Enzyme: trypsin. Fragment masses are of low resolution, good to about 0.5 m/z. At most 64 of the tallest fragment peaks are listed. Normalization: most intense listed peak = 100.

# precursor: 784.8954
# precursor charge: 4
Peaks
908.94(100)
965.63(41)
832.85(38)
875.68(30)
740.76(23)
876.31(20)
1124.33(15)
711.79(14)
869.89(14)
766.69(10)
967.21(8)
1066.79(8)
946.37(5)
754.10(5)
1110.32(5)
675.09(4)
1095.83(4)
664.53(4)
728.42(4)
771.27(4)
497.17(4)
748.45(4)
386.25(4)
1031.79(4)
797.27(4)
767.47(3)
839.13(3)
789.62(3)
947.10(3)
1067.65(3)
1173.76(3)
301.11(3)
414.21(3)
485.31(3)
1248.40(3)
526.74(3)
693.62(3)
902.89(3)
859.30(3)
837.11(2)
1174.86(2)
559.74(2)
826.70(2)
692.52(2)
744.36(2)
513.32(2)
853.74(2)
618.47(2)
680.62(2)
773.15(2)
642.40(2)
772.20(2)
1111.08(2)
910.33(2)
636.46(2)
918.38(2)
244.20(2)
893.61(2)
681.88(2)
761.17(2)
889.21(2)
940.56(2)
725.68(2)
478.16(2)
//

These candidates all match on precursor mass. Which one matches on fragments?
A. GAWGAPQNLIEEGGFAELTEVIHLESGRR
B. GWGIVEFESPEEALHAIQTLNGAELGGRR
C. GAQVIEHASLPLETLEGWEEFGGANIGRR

B: GWGIVEFESPEEALHAIQTLNGAELGGRR. Matching b and y ions: 4 for A, 24 for B and 6 for C.

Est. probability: 99%
Assignments:
301.11: b3
414.21: b4
513.32: b5
711.79: y20^3
728.42: y14^2
740.76: y21^3
832.85: y23^3 or b15-H2O^2
853.74: y16^2
869.89: y24-H2O^3 or y24-NH3^3
875.68: y24^3
908.94: y25^3
965.63: y27^3
1066.79: y20^2
1110.32: y21^2
1248.40: y23^2